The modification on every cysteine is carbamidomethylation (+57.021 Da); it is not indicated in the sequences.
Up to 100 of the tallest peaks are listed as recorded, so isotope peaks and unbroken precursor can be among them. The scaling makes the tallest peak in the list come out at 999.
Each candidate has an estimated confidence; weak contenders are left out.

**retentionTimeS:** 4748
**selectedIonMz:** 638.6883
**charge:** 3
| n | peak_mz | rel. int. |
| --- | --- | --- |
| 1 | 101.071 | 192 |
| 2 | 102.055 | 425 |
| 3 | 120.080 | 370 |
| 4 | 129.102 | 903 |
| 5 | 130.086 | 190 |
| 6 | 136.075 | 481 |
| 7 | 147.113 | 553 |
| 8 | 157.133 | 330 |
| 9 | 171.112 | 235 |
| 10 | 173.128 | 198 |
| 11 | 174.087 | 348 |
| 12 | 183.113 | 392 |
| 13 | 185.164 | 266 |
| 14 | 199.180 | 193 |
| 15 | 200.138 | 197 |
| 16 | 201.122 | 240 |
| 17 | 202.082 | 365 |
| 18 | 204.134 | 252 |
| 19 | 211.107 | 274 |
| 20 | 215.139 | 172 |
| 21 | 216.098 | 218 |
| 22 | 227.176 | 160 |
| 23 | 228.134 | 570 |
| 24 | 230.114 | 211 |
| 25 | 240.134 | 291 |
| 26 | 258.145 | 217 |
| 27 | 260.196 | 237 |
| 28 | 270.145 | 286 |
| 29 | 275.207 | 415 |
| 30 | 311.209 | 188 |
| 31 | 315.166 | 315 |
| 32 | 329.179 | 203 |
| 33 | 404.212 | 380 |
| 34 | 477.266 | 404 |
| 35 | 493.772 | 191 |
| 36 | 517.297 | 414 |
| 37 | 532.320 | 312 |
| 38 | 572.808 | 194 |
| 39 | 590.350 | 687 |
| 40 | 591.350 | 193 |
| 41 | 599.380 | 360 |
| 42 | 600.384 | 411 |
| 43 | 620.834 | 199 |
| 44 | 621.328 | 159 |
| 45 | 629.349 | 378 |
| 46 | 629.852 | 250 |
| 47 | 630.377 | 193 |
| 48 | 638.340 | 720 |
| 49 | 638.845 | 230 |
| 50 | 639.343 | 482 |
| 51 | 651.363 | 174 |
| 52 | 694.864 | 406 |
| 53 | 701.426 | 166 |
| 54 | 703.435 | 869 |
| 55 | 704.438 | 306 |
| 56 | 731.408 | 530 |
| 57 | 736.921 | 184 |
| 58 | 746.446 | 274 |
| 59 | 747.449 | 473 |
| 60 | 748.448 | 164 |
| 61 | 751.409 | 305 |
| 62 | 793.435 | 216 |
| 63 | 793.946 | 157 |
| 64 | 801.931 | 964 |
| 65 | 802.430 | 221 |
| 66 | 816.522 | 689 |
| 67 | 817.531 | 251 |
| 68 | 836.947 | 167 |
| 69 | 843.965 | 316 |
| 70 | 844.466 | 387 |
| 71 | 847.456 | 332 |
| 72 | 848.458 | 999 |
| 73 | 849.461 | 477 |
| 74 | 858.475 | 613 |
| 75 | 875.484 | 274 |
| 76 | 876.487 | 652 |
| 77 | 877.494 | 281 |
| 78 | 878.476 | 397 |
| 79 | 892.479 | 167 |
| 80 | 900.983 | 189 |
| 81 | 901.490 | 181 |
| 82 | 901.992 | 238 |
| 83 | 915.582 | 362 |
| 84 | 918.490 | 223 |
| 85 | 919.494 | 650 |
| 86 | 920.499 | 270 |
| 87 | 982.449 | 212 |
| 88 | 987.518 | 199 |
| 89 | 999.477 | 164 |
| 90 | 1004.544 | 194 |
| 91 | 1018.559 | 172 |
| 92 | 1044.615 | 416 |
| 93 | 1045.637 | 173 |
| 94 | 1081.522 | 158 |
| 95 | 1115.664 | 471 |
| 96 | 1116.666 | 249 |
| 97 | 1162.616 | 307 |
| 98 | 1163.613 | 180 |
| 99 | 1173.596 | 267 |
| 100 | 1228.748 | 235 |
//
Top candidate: LNTNNELAEVIILSDKK 0.99
Formula: C83H144N22O29 | Precursor mass error: -2.0 ppm | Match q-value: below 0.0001 | Stretches of unproven order: N4-E6, S14-D15
Annotated peaks: 102.055 (Imm-E); 129.102 (y1-H2O+); 130.086 (y1-NH3+); 147.113 (y1+); 200.138 (a2+); 211.107 (b2-NH3+); 228.134 (b2+); 275.207 (y2+); 329.179 (b3+); 477.266 (y4+); 590.350 (y5+); 591.350 (y5+ M+1); 703.435 (y6+); 704.438 (y6+ M+1); 793.435 (y14++); 816.522 (y7+); 817.531 (y7+ M+1); 843.965 (y15++); 844.466 (y15++ M+1); 892.479 (y16-NH3++); 900.983 (y16++); 901.490 (y16++ M+1); 901.992 (y16++ M+2); 915.582 (y8+); 982.449 (b9-NH3+); 999.477 (b9+); 1044.615 (y9+); 1081.522 (b10-NH3+); 1115.664 (y10+); 1116.666 (y10+ M+1); 1228.748 (y11+)
Another precursor seems to contribute: NSLTLSKEEVDALIAEGK, 3+, precursor 639.68. Ions: 202.082 (b2+); 204.134 (y2+); 315.166 (b3+); 404.212 (y4+); 517.297 (y5+); 630.377 (y6+); 1173.596 (y11+)

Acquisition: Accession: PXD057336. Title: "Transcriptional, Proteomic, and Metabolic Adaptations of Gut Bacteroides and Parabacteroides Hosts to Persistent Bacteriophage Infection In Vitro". The protease used was trypsin. Peptides were fragmented with HCD and the spectra were recorded on Orbitrap Exploris 480.